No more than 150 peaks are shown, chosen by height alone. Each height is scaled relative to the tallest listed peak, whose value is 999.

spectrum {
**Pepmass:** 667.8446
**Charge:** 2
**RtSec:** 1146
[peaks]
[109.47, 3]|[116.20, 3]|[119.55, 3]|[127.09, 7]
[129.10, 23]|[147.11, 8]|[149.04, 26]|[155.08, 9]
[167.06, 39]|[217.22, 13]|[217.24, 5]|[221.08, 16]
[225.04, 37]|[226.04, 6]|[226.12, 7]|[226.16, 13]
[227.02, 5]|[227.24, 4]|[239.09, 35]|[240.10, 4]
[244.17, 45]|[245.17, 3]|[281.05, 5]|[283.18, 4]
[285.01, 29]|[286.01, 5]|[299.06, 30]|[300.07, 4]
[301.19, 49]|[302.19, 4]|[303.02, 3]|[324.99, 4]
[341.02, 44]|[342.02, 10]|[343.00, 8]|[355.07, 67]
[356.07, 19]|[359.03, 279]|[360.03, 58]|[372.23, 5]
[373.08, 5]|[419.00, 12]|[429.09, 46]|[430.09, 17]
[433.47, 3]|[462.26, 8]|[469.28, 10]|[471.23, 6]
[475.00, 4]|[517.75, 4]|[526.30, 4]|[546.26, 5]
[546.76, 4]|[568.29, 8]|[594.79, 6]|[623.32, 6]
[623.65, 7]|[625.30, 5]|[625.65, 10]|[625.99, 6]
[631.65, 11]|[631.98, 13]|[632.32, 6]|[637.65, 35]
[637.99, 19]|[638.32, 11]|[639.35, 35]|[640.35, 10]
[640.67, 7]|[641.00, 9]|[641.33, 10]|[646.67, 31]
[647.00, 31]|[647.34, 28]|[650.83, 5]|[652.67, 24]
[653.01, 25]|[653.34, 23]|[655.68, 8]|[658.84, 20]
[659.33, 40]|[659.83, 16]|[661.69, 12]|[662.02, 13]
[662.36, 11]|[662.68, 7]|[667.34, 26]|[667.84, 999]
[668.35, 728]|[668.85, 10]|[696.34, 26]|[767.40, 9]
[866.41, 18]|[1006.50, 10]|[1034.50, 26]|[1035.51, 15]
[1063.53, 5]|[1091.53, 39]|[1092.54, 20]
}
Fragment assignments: 127.09 a2 | 129.10 y1-H2O | 147.11 y1 | 155.08 b2 | 226.12 internal GAP | 226.16 y2-H2O | 244.17 y2 | 245.17 y2 iso1 | 283.18 y3-H2O | 301.19 y3 | 302.19 y3 iso1 | 372.23 y4 | 469.28 y5 | 517.75 b12^2 | 526.30 y6 | 546.26 b13^2 | 546.76 b13^2 iso1 | 594.79 b14^2 | 639.35 y14^2 | 658.84 prec-H2O^2 | 659.33 prec-NH3^2 | 667.84 prec^2 | 668.35 prec^2 iso1 | 668.85 prec^2 iso2 | 866.41 b10 | 1034.50 b12 | 1035.51 b12 iso1 | 1063.53 a13 | 1091.53 b13 | 1092.54 b13 iso1
Shortlist:
  GPSGERGAPGPAGPK: 99%
Chemical formula: C56H91N19O19
Monoisotopic mass: 1333.6739 Da
Error: +0.6 ppm
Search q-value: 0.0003

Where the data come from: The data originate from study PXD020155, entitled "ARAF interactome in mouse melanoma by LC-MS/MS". Derived from Mus musculus. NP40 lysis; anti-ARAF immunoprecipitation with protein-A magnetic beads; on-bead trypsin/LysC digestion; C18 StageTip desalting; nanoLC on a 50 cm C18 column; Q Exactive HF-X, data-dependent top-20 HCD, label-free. Experimental condition: strain: NRAS-mutated mouse melanoma cells; material: cultured melanoma cells; medium: HAM F-12 with 10% fetal bovine serum; extract: anti-ARAF immunoprecipitation, on-bead tryptic digest. Digestion was done with trypsin. Mass spectrometer Q Exactive HF-X, fragmentation HCD.